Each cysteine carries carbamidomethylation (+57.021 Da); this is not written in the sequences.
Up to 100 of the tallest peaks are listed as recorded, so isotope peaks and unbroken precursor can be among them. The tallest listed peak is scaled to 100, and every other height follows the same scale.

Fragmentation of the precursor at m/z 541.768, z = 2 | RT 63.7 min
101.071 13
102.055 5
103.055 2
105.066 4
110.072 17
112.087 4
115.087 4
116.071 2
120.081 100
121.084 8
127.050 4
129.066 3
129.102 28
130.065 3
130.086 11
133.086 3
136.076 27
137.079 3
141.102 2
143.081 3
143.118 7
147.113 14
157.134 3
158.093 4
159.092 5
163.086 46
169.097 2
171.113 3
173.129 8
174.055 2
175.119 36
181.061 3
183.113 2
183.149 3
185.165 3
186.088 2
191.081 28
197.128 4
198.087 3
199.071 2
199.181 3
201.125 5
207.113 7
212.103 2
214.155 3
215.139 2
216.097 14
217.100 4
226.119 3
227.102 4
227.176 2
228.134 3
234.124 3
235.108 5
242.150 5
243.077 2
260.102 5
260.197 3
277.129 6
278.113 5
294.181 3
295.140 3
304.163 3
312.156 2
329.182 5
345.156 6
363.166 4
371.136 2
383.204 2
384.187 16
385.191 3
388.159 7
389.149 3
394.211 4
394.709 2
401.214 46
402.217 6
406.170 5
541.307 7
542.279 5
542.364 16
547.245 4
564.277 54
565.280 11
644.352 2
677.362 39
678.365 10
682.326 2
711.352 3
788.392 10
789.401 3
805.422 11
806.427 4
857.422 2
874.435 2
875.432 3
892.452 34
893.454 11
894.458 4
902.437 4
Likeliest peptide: (+43.01)-FSQLYPER
Probability correct: 99%
Lower-ranked matches: none in contention
Theoretical neutral mass: 1081.5193 Da
Cleavages seen: 7 of 7
From protein: Lanosterol synthase (LSS, P48449)
Species: Homo sapiens
Stretches of unproven order: none
Labelled peaks:
- y1, 175.119
- y2, 304.163
- y3, 401.214
- y4, 564.277
- y5, 677.362
- y6, 805.422
- y7, 892.452
- b1, 191.081
- b2, 278.113
- b3, 406.170
- b5, 682.326
- y1-NH3, 158.093
- y3-H2O, 383.204
- y3-NH3, 384.187
- y6-NH3, 788.392
- y6-H2O^2, 394.211
- y7-H2O, 874.435
- y7-NH3, 875.432
- b2-H2O, 260.102
- b3-H2O, 388.159
- b3-NH3, 389.149
- a1, 163.086
- int(SQ-H2O), 198.087
- int(QL-CO), 214.155
- int(SQ), 216.097
- int(PE), 227.102
- int(QL), 242.150
- int(SQL), 329.182
- imm. Q, 101.071
- imm. E, 102.055
- imm. R-NH3, 112.087
- imm. F, 120.081
- imm. Y, 136.076
- imm. F iso1, 121.084
- imm. Y iso1, 137.079
- int(SQ) iso1, 217.100
- y3-NH3 iso1, 385.191
- y6-H2O^2 iso1, 394.709
- y3 iso1, 402.217
- y4 iso1, 565.280
- y5 iso1, 678.365
- y6-NH3 iso1, 789.401
- y6 iso1, 806.427
- y7 iso1, 893.454
- y7 iso2, 894.458

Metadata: Species: Homo sapiens. Sample conditions: material: liver tissue; method: LC-MS/MS, Q Exactive HF. The peptides come from proteins digested with trypsin. Precursor fragmentation: HCD.